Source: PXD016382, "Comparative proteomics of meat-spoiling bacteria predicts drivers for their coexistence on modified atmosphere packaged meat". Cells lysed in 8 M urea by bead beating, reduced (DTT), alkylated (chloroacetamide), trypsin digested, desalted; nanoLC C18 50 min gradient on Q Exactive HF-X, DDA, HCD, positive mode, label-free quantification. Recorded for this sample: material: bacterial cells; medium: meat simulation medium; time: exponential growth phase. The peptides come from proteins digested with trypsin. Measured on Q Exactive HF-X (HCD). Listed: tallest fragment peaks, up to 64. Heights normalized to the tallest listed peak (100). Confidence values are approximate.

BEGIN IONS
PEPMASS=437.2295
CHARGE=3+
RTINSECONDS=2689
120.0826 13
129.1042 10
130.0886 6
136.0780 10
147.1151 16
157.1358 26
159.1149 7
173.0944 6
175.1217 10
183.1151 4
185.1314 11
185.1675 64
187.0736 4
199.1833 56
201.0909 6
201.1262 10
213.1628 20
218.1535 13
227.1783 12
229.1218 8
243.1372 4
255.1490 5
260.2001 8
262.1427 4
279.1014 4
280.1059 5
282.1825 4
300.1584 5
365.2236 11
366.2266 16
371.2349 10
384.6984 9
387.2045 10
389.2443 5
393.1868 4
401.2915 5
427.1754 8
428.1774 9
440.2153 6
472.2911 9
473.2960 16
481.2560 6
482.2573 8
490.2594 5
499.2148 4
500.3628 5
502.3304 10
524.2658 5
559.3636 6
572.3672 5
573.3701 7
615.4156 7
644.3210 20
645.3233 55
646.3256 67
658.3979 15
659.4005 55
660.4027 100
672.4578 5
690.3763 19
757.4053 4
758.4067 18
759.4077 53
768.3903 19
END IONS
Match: LDALEPFHPDR (90%)
Modified residues: none
Error: +15.6 ppm
Bonds covered: 6 of 10
Source protein: Signal recognition particle protein (ffh, A0A1D2K7G6)
Position in protein: 280-290
Protein's organism: Brochothrix thermosphacta
Measured neutral mass: 1308.667 Da
Stretches of unproven order: L1-D2, L4-E5, P6-F7, P9-D10
Explained peaks: 120.0826 [imm(F)], 175.1217 [y1], 201.1262 [a2], 229.1218 [b2], 300.1584 [b3], 384.6984 [y6++], 387.2045 [y3], 440.2153 [y7-H2O++], 524.2658 [y4], 768.3903 [y6]